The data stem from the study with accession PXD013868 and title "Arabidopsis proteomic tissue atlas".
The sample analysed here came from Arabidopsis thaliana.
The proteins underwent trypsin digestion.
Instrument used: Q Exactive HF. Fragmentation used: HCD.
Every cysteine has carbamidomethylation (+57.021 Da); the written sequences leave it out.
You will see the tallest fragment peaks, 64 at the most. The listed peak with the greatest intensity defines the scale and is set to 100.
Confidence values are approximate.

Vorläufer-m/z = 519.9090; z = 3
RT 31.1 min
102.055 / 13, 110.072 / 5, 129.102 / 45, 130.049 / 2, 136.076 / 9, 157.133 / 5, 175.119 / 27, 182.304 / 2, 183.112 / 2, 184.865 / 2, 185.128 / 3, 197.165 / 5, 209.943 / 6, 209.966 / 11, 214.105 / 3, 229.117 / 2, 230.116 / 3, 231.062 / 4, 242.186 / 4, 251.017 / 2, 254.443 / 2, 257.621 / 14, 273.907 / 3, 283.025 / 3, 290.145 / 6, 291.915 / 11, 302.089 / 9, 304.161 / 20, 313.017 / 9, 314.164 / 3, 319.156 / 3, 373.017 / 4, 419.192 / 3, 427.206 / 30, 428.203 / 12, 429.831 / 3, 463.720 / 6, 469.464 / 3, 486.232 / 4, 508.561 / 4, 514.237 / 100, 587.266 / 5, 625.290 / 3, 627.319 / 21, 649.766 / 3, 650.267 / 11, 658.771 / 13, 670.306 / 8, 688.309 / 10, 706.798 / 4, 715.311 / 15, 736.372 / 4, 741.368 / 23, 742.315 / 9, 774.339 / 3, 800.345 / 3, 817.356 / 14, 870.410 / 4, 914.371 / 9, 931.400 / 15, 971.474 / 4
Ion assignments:
175.119 → y1
290.145 → y2
427.206 → y3
214.105 → y3 2+
514.237 → y4
257.621 → y4 2+
627.319 → y5
314.164 → y5 2+
741.368 → y6
870.410 → y7
486.232 → y8 2+
658.771 → y11 2+
715.311 → y12 2+
242.186 → b2
587.266 → b5
688.309 → b6
817.356 → b7
931.400 → b8
649.766 → y11-H2O 2+
650.267 → y11-NH3 2+
706.798 → y12-NH3 2+
670.306 → b6-H2O
914.371 → b8-NH3
229.117 → int(LD)
231.062 → int(DD)
102.055 → imm E
110.072 → imm H
Best match: KLDDDTENLSHDR [almost certain, 99%]
Mods: none
Precursor error: -1.0 ppm
Matched intensity: 63%
Backbone bonds with an ion: 10 of 12
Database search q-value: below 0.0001
Protein match: Multiprotein-bridging factor 1b (MBF1B, Q9LXT3)